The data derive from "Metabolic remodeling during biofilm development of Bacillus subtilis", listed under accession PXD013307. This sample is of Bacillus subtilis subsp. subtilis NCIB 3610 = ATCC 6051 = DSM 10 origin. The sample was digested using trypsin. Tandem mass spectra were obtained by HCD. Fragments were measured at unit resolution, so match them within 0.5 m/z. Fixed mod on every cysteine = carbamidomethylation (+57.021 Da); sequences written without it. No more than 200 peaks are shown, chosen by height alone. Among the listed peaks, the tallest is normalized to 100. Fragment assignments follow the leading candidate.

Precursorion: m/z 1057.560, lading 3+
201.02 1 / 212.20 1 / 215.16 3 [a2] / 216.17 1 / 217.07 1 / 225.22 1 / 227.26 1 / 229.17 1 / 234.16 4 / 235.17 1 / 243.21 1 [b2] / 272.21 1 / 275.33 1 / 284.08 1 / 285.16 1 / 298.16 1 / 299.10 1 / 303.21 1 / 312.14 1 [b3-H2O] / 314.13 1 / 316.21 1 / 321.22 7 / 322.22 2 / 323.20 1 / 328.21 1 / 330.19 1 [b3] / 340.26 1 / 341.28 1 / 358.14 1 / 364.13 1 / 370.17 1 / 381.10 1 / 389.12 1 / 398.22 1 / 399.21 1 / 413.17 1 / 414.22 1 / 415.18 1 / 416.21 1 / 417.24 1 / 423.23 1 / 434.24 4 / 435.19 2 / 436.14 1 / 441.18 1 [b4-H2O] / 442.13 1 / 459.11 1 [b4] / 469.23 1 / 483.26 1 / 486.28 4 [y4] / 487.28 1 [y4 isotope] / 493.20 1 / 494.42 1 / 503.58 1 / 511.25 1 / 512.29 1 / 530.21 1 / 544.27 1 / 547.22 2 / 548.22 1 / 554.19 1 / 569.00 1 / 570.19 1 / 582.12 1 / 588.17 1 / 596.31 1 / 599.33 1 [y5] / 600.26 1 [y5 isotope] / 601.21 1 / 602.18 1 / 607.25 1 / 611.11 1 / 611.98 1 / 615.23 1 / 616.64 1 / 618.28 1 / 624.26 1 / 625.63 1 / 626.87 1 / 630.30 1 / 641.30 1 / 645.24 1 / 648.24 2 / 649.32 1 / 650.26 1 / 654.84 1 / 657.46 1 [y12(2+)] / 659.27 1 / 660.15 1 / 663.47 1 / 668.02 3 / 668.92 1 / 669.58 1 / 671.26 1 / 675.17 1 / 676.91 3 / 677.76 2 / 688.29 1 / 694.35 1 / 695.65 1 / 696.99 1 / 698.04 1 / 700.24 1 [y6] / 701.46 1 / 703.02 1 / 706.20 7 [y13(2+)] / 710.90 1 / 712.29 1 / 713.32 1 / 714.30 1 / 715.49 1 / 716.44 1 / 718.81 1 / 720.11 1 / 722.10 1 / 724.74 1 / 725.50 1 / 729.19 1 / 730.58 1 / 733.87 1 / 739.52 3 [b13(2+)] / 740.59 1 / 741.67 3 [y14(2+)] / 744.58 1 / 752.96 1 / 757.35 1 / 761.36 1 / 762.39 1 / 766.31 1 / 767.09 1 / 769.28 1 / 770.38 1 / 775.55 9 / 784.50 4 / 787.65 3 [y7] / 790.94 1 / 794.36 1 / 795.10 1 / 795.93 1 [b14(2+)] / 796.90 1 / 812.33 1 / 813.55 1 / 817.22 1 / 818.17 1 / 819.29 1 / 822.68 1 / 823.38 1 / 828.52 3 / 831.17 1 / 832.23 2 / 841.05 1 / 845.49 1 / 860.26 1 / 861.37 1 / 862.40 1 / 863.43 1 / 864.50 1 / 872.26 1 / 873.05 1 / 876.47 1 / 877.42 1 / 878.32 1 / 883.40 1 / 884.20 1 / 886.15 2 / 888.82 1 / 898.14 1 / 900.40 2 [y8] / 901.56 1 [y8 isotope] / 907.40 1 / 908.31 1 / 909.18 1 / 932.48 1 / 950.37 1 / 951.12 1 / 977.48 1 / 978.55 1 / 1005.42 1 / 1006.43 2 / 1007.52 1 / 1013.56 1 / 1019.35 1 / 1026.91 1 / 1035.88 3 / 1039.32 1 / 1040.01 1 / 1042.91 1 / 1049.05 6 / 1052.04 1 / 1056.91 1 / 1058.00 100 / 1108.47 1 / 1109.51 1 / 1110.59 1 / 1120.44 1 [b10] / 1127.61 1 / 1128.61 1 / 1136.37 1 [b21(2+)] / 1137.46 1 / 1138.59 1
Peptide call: ELSEFSNANKEIDLVAPGENILSTLPNKK [near certain]
Mods: none
Bonds covered: 14 of 28
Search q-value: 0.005